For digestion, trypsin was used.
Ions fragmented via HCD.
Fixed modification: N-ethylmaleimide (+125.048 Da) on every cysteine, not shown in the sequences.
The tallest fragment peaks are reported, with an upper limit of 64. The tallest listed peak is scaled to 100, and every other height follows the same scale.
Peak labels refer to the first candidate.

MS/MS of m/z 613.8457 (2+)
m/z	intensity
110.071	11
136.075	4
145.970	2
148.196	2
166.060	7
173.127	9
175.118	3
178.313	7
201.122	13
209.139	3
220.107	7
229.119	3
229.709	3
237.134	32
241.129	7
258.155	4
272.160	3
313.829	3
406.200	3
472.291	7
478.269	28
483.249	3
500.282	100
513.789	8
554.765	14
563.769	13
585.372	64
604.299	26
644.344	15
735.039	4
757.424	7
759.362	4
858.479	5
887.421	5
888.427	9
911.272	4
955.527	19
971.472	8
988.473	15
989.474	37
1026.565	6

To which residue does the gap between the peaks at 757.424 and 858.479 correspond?
The gap amounts to 101.055; the matching residue is threonine (T) at residue mass 101.048.

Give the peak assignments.
175.12 = y1 | 644.34 = y6 | 757.42 = y7 | 858.48 = y8 | 955.53 = y9 | 478.27 = y9 2+ | 1026.57 = y10 | 513.79 = y10 2+ | 201.12 = b2 | 272.16 = b3 | 173.13 = a2

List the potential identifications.
SIAPTIGQNIGR
Estimated probability: 0.99